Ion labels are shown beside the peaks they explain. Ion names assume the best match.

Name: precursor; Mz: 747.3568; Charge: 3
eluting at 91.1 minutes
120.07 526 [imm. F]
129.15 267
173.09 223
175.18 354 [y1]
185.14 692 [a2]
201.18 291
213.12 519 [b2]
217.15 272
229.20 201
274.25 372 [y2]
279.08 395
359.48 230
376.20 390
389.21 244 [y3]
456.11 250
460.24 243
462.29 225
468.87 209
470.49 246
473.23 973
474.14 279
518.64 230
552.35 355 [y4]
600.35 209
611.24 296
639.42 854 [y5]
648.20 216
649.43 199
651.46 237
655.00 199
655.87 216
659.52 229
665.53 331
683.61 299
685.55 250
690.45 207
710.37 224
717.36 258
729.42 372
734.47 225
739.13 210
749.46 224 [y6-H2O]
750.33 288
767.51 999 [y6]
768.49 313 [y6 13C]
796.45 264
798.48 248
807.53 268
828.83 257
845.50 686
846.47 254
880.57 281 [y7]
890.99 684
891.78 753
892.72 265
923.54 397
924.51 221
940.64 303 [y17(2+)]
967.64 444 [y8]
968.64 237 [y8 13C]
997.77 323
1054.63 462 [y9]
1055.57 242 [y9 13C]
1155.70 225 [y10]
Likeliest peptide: LVFNGFSM(ox)ATTSSLQSYDVR as its M+1 isotope, probability 90%
Elemental formula: C98H151N25O33S
Calculated mass: 2238.0627 Da
Matched intensity: 35%
Measured neutral mass: 2239.049 Da (M+1 peak)
Stretches of unproven order: L1-V2, N4-T10

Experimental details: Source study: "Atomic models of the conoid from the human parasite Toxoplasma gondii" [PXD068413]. The analysed material came from Toxoplasma gondii. Enzyme: trypsin. Spectra were acquired on Orbitrap Eclipse. Fragment m/z values are accurate only to about 0.5.